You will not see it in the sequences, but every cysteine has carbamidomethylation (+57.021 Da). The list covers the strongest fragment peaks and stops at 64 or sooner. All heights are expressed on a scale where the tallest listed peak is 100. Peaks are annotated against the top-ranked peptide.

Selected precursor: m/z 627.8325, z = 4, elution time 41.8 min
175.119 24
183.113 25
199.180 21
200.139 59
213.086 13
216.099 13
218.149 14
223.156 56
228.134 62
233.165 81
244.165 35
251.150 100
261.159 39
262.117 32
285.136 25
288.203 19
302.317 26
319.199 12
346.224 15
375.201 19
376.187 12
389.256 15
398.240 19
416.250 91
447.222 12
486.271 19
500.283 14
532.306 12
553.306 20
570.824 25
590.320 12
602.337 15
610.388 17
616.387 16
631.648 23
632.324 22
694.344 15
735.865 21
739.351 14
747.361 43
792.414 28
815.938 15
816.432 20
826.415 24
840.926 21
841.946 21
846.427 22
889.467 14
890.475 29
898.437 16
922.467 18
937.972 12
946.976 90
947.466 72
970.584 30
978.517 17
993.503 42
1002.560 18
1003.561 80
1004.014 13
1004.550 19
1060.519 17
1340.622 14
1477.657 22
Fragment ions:
200.139 y2-H2O
218.149 y2
319.199 y3
375.201 int(FLN)
389.256 b3
398.240 y4-H2O
416.250 y4
486.271 b4-NH3
553.306 y5
616.387 b5
631.648 y16³⁺
735.865 b12²⁺
792.414 b13²⁺
826.415 y7
840.926 y14²⁺
841.946 b14²⁺
898.437 y15²⁺
937.972 y16-H2O²⁺
946.976 y16²⁺
978.517 b16²⁺
1060.519 y18²⁺
Candidates, best first:
1) KFLNLPDEMRPEIVCIHPTAK: 0.99
PTMs: only the fixed ones
Precursor error: -0.8 ppm
Backbone bonds with an ion: 11 of 20
Measured neutral mass: 2507.301 Da
Order not shown by the fragments: K1-L3, N4-L5, E8-E12, C15-I16, A20-K21

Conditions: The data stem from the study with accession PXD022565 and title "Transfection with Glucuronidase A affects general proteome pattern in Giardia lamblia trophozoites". The sample under study is from Giardia duodenalis assemblage B. The sample: strain: WBC6; material: trophozoites; genotype: wild type (untransfected); medium: modified TYI-S-33. The digestion used trypsin. Precursors were fragmented using HCD; instrument: Q Exactive HF.